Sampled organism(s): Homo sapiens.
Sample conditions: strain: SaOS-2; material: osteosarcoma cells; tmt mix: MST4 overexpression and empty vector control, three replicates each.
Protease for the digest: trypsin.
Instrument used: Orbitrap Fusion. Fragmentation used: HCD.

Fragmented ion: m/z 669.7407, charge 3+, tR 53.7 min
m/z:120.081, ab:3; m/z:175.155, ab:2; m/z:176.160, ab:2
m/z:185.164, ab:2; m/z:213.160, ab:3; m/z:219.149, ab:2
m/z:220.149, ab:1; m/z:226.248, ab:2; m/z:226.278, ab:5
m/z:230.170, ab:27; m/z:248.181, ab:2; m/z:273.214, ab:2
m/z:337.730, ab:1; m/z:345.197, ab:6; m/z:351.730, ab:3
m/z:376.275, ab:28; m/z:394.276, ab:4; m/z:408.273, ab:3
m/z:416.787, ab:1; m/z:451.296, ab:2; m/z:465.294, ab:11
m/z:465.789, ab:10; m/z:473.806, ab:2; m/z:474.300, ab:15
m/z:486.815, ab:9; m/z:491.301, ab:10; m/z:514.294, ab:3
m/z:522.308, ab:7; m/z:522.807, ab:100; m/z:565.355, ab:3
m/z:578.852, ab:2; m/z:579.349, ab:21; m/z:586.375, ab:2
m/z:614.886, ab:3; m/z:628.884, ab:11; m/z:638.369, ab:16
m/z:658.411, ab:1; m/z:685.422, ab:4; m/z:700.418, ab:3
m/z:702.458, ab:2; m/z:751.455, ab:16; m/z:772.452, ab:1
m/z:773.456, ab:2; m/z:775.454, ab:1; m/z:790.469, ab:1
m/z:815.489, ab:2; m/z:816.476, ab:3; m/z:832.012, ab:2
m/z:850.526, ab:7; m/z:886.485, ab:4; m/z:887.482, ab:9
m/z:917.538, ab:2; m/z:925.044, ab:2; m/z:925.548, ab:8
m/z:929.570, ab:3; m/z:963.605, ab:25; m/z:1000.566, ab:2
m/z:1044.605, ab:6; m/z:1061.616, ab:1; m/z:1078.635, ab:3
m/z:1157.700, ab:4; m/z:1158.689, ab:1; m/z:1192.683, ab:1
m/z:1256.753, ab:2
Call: (+229.16)-DK(+229.16)LNN(+0.98)LVLFDK(+229.16)
Certainty: firm, 99%
Formula: C84[13C]12H158N17[15N]3O25 | Calculated monoisotopic mass: 2006.2021 Da | Precursor mass error: -0.9 ppm | Matched intensity: 74% | Backbone bonds with an ion: 10 of 10 | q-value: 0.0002 | Species: Homo sapiens
Assignments:
120.08: immonium F
185.16: int(LV-CO)
213.16: int(LV)
230.17: intact tag
345.20: b1
351.73: b2^2
376.28: y1
408.27: b3^2
465.29: b4^2
491.30: y2
514.29: b5-NH3^2
522.81: b5^2
579.35: b6^2
628.88: b7^2
638.37: y3
685.42: b8^2
700.42: int(K(+229.16)LNN(+0.98))
702.46: b2
751.46: y4
816.48: b10^2
832.01: y10^2
850.53: y5
929.57: b4
963.61: y6
1044.61: b5
1061.62: y7-NH3
1078.64: y7
1157.70: b6
1192.68: y8
1256.75: b7